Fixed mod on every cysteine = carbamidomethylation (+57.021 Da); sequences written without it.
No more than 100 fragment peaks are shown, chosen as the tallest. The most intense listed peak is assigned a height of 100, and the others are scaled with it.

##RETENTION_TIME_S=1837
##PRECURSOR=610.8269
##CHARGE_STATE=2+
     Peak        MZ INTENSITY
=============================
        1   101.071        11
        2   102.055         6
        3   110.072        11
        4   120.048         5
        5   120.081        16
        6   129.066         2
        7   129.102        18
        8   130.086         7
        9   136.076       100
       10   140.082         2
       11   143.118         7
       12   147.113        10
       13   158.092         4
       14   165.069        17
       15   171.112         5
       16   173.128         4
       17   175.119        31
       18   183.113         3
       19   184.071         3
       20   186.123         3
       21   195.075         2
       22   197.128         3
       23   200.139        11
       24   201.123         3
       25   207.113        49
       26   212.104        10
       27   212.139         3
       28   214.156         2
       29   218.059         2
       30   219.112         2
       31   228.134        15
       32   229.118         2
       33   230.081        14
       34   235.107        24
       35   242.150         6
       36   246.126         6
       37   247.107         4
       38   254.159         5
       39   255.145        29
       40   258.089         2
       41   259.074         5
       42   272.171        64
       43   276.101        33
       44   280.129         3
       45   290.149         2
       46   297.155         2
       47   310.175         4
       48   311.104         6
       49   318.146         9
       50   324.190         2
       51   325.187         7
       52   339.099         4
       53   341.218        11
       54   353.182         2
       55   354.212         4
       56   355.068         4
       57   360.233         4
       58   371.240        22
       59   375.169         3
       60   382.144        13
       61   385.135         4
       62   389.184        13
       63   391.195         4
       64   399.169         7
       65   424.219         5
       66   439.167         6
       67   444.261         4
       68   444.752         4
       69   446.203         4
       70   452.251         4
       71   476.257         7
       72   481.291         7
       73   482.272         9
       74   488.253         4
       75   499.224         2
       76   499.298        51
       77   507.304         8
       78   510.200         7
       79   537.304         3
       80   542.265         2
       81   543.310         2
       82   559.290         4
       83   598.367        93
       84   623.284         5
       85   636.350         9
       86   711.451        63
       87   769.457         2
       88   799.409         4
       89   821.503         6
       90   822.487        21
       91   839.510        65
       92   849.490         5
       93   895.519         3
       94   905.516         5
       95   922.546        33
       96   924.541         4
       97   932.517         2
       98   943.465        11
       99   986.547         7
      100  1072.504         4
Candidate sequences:
* AYM(ox)QLVQVPR (confidence 0.99)
Modifications: oxidation on M3
Formula: C54H89N15O15S
Neutral mass: 1219.639 Da
Interpreted peaks: 175.12 = y1, 272.17 = y2, 371.24 = y3, 499.30 = y4, 598.37 = y5, 711.45 = y6, 839.51 = y7, 986.55 = y8, 235.11 = b2, 382.14 = b3, 510.20 = b4, 623.28 = b5, 158.09 = y1-NH3, 254.16 = y2-H2O, 255.15 = y2-NH3, 354.21 = y3-NH3, 481.29 = y4-H2O, 482.27 = y4-NH3, 822.49 = y7-NH3, 922.55 = y8-CH4SO, 318.15 = b3-CH4SO, 446.20 = b4-CH4SO, 559.29 = b5-CH4SO, 207.11 = a2, 197.13 = VP internal, 200.14 = VQ-CO internal, 214.16 = QL-CO internal, 228.13 = VQ internal, 242.15 = QL internal, 276.10 = M(ox)Q internal, 311.10 = YM(ox) internal, 325.19 = QVP internal, 341.22 = QLV internal, 389.18 = M(ox)QL internal, 439.17 = YM(ox)Q internal, 488.25 = M(ox)QLV internal, 101.07 = imm Q, 136.08 = imm Y

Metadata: Origin (species): Homo sapiens. Recorded for this sample: material: ejaculated spermatozoa. Proteins were subjected to digestion with trypsin. For these spectra the fragmentation method was HCD.